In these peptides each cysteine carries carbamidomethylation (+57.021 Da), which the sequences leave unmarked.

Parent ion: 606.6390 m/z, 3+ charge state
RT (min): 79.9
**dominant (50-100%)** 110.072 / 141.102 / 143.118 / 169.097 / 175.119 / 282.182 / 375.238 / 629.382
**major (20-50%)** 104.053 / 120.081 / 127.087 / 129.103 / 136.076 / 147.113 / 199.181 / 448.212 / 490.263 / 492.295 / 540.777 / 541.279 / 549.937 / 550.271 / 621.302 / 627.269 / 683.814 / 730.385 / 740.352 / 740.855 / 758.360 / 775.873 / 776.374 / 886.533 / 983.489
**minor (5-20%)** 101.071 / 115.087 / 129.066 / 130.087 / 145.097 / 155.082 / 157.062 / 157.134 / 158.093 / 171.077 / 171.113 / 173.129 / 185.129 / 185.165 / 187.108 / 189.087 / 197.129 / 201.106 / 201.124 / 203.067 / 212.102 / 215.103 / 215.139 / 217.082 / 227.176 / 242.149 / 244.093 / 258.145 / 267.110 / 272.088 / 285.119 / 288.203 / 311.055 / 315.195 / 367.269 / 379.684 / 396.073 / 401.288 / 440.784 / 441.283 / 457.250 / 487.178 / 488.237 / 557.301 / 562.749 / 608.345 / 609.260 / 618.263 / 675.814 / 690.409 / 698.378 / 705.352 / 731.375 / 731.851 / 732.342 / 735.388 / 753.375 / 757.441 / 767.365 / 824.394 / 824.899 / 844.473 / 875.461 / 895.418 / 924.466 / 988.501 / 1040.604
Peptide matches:
1) GIPALIENDHHMN(+0.98)SIR, high, 99%
Modifications: deamidation on N13
Theoretical neutral mass: 1816.8890 Da
Matched intensity: 41%
Bonds covered: 13 of 15
From protein: Glycogen debranching enzyme (AGL, P35573)
Residues: 270-285
Organism: Homo sapiens
Observed mass: 1816.895 Da
Residues the ladder does not order: G1-I2, N8-D9
Annotated peaks: 175.12 -> y1 | 288.20 -> y2 | 375.24 -> y3 | 490.26 -> y4 | 621.30 -> y5 | 758.36 -> y6 | 379.68 -> y6++ | 895.42 -> y7 | 448.21 -> y7++ | 562.75 -> y9++ | 627.27 -> y10++ | 683.81 -> y11++ | 740.35 -> y12++ | 775.87 -> y13++ | 824.39 -> y14++ | 549.94 -> y14+++ | 171.11 -> b2 | 158.09 -> y1-NH3 | 618.26 -> y10-H2O++ | 767.37 -> y13-NH3++ | 143.12 -> a2 | 282.18 -> internal IPA | 104.05 -> immonium M | 110.07 -> immonium H | 550.27 -> y14+++ iso1 | 740.86 -> y12++ iso1 | 776.37 -> y13++ iso1 | 824.90 -> y14++ iso1

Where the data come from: In terms of species, the sample is from Homo sapiens. Digestion of the proteins employed trypsin. Peptide fragmentation: HCD.